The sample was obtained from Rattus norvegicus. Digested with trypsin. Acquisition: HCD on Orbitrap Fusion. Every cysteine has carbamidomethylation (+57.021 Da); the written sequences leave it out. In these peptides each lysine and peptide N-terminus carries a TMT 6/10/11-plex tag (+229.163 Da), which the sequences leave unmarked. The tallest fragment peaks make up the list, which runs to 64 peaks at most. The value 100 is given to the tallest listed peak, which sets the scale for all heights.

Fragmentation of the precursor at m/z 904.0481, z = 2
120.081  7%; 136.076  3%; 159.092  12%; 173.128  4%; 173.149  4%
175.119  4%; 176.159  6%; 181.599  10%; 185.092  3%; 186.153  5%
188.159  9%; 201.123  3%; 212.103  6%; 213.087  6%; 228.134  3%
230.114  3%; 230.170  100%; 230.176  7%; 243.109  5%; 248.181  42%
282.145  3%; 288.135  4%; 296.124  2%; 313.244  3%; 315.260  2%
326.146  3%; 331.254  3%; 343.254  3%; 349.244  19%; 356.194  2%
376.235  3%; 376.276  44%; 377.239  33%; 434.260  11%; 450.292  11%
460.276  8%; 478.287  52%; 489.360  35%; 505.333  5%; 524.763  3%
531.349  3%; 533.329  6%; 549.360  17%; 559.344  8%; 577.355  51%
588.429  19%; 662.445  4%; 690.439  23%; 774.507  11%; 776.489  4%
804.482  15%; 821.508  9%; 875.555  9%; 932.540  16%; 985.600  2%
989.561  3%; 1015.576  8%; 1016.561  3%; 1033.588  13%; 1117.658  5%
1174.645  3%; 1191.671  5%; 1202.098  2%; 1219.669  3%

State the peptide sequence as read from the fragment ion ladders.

Neutral precursor mass: 1806.082 Da, from m/z 904.0481 at charge 2+.

Reading the y ions from the C-terminus, with water plus a proton (19.018) as the start:
y1 376.276: +357.258 = K(+229.16)
y2 489.360: +113.084 = L/I
y3 588.429: +99.069 = V
y4 774.507: +186.078 = W
y5 875.555: +101.048 = T
y7 1117.658: +242.103 = a gap that could be N + Q
Between the last y ion and the whole peptide (MH+): 689.43 = residues not identified by this step

From a start of one proton (1.007), the b ions read from the N-terminal end:
b1 377.239: +376.232 = F with the terminal +229.16
b2 478.287: +101.048 = T
b3 577.355: +99.068 = V
b4 690.439: +113.084 = L/I
b5 804.482: +114.043 = N
b6 932.540: +128.058 = Q
b7 1033.588: +101.048 = T
b8 1219.669: +186.081 = W
Gap between the last b ion and the whole peptide (MH+, less water): 569.41 = residues not identified by this step

Matched to FTVLNQTWVLK, 1806.081 Da calc. The mass differences alone cannot distinguish L from I.

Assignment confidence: near certain, 99%
Peak identities: 120.081 is F immonium; 159.092 is W immonium; 173.128 is internal TV-CO; 201.123 is internal TV; 212.103 is internal QT-H2O; 228.134 is internal LN; 230.114 is internal QT; 230.170 is whole tag; 243.109 is internal NQ; 288.135 is internal TW; 349.244 is a1; 356.194 is internal LNQ; 376.276 is y1; 377.239 is b1; 450.292 is a2; 460.276 is b2-H2O; 478.287 is b2; 489.360 is y2; 549.360 is a3; 559.344 is b3-H2O; 577.355 is b3; 588.429 is y3; 662.445 is a4; 690.439 is b4; 774.507 is y4; 776.489 is a5; 804.482 is b5; 875.555 is y5; 932.540 is b6; 985.600 is y6-H2O; 1015.576 is b7-H2O; 1016.561 is b7-NH3; 1033.588 is b7; 1117.658 is y7; 1191.671 is a8; 1219.669 is b8